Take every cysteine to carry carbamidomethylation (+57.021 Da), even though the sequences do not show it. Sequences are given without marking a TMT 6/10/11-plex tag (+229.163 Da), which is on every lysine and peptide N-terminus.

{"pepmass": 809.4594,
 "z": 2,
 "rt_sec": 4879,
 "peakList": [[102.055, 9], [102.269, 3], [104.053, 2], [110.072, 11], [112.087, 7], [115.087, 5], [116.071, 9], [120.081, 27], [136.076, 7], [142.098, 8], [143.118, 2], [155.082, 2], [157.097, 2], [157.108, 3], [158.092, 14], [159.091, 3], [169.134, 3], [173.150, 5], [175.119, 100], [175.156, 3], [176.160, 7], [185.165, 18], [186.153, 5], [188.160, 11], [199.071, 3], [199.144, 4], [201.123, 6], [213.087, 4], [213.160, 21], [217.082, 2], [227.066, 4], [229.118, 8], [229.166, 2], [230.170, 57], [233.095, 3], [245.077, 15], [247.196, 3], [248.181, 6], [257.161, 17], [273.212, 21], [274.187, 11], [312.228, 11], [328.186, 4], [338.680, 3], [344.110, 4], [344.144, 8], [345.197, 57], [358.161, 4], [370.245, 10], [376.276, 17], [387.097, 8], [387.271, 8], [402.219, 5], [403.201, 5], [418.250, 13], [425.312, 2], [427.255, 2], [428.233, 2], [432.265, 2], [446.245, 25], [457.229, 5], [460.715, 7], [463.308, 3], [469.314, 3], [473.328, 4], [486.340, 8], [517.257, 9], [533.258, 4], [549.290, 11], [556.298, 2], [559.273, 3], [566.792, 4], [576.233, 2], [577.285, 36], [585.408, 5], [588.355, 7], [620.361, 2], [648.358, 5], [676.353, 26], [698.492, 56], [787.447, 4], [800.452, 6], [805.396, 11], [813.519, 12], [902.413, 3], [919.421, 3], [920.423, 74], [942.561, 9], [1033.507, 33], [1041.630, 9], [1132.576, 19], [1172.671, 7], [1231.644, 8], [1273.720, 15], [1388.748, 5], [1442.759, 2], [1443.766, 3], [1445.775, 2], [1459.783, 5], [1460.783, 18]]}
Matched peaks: {"Imm-E": 102.055, "Imm-M": 104.053, "Imm-R-NH3": 112.087, "y1-H2O": 157.108, "y1-NH3": 158.092, "y1": 175.119, "internal LV-CO": 185.165, "internal VV": 199.144, "internal VE-CO": 201.123, "internal LV": 213.160, "internal ED-CO": 217.082, "internal ED-H2O": 227.066, "internal VE": 229.118, "whole tag": 230.170, "internal TM": 233.095, "internal ED": 245.077, "y2-NH3": 257.161, "y2": 274.187, "internal LVV": 312.228, "internal DLV": 328.186, "internal VED": 344.144, "b1": 345.197, "internal EDL": 358.161, "y3-NH3": 370.245, "y3": 387.271, "a2": 418.250, "internal LVVL": 425.312, "internal DLVV": 427.255, "b2-H2O": 428.233, "b2": 446.245, "internal VEDL": 457.229, "y4-NH3": 469.314, "y4": 486.340, "a3": 549.290, "b3-H2O": 559.273, "b3": 577.285, "y5": 585.408, "a4": 648.358, "b4": 676.353, "y6": 698.492, "precursor-H2O 2+": 800.452, "b5": 805.396, "y7": 813.519, "b6-H2O": 902.413, "b6": 920.423, "y8": 942.561, "b7": 1033.507, "y9": 1041.630, "b8": 1132.576, "y10": 1172.671, "b9": 1231.644, "y11": 1273.720}
Interpretation: DTMVEDLVVLVR
P(correct): 0.99
Other candidates: none found
PTMs: only the fixed ones
Monoisotopic mass: 1616.9010 Da
Mass error: +2.0 ppm
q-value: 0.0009
Taxon: Homo sapiens
Stretches of unproven order: none

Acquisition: The sample was sourced from Homo sapiens. Recorded for this sample: run type: fraction series; material: corneal stroma tissue (surgical lenticule); clinical group: myopia; tmt channels: low myopia (3 pools) and high myopia (3 pools); fraction: fraction 5. The proteins underwent trypsin digestion. Precursors were fragmented using HCD; instrument: Q Exactive.